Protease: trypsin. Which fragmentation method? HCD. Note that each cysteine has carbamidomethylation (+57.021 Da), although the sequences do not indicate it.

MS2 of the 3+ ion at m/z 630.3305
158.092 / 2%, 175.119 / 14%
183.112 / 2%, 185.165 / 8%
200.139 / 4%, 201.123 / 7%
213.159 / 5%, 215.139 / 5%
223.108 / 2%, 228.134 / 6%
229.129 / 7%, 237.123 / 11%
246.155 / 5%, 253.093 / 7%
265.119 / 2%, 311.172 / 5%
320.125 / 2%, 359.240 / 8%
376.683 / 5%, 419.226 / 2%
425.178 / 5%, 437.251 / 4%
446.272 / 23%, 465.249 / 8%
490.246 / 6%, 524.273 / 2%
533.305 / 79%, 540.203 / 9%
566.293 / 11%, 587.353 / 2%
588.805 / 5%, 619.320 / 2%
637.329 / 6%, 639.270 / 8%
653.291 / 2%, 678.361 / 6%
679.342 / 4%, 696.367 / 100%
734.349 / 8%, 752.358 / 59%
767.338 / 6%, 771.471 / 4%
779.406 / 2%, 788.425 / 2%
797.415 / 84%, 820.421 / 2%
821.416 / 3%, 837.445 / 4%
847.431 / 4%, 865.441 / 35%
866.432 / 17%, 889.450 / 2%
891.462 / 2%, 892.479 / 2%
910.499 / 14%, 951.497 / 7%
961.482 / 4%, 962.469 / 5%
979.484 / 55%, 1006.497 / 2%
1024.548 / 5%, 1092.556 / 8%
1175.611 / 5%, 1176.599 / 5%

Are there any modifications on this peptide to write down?
No reportable modification.

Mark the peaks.
175.12 -> y1 +R | 246.16 -> y2 +A | 359.24 -> y3 +I | 446.27 -> y4 +S | 533.31 -> y5 +S | 696.37 -> y6 +Y | 797.42 -> y7 +T | 910.50 -> y8 +L | 1024.55 -> y9 +N | 213.16 -> b2 +IV | 465.25 -> b4 +DH | 566.29 -> b5 +T | 637.33 -> b6 +A | 752.36 -> b7 +D | 376.68 -> b7++ | 865.44 -> b8 +I | 979.48 -> b9 +N | 490.25 -> b9++ | 158.09 -> y1-NH3 | 229.13 -> y2-NH3 | 678.36 -> y6-H2O | 679.34 -> y6-NH3 | 779.41 -> y7-H2O | 619.32 -> b6-H2O | 734.35 -> b7-H2O | 847.43 -> b8-H2O | 961.48 -> b9-H2O | 1175.61 -> b11-H2O | 1176.60 -> b11-NH3 | 185.17 -> a2 | 437.25 -> a4 | 837.45 -> a8 | 183.11 -> SI-H2O internal | 200.14 -> IN-CO internal | 201.12 -> SI internal | 215.14 -> LT internal | 228.13 -> IN internal | 237.12 -> TY-CO internal | 253.09 -> DH internal | 265.12 -> TY internal | 425.18 -> DHTA internal

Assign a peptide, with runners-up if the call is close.
IVDHTADINLTYSSIAR
Match confidence: 0.99

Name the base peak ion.
m/z: 696.367 | Ion: y6 | Description: the last 6 residues (YSSIAR), charge 1+

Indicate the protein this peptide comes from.
UDP-N-acetyl glucosamine 2-epimerase (AZI86_10955, A0A150WL44, Bdellovibrio bacteriovorus), residues 136 to 152.